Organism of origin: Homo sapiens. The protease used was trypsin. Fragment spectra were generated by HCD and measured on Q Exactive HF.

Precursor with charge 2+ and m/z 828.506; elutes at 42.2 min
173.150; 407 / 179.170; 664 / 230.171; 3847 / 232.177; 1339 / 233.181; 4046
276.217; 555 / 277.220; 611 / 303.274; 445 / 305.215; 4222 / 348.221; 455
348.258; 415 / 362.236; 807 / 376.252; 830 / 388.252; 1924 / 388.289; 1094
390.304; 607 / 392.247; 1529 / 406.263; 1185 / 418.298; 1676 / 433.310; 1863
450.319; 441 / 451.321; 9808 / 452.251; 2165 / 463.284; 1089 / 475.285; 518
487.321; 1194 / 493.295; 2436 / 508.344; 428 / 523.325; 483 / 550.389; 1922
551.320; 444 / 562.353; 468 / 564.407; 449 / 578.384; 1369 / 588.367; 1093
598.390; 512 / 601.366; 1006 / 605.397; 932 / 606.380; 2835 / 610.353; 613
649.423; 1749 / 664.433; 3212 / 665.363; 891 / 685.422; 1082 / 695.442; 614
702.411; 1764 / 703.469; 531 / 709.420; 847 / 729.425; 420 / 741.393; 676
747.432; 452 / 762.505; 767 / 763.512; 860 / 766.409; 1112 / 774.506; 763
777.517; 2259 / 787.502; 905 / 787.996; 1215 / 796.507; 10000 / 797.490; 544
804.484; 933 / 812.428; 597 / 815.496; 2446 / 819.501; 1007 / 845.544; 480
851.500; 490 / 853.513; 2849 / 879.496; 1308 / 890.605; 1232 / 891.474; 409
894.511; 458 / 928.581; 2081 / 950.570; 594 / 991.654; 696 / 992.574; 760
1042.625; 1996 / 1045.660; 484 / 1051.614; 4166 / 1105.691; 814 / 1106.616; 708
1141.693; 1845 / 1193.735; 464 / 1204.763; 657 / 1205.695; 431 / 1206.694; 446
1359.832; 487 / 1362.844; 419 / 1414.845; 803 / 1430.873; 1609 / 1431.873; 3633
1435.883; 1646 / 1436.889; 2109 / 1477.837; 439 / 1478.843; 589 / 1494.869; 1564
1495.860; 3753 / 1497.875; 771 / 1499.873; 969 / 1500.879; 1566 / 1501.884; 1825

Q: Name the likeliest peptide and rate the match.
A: [+304.2071]-M[+15.9949]VNTLLNVK[+304.2071] (almost certain, 99%)

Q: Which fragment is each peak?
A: 305.215 = intact tag; 433.310 = y1-H2O+; 451.321 = y1+; 452.251 = b1+; 487.321 = y6-H2O++; 523.325 = a2+; 550.389 = y2+; 551.320 = b2+; 601.366 = b3-CH4SO+; 664.433 = y3+; 665.363 = b3+; 702.411 = b4-CH4SO+; 766.409 = b4+; 777.517 = y4+; 796.507 = parent-CH4SO++; 815.496 = b5-CH4SO+; 819.501 = parent-H2O++; 851.500 = a5+; 879.496 = b5+; 890.605 = y5+; 928.581 = b6-CH4SO+; 991.654 = y6+; 992.574 = b6+; 1042.625 = b7-CH4SO+; 1105.691 = y7+; 1106.616 = b7+; 1141.693 = b8-CH4SO+; 1204.763 = y8+; 1205.695 = b8+; 1206.694 = b8+ isotope

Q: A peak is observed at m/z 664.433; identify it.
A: For m/z 664.433, the assignment is y3+: the last 3 residues (NVK), charge 1+.

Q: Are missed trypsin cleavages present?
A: None.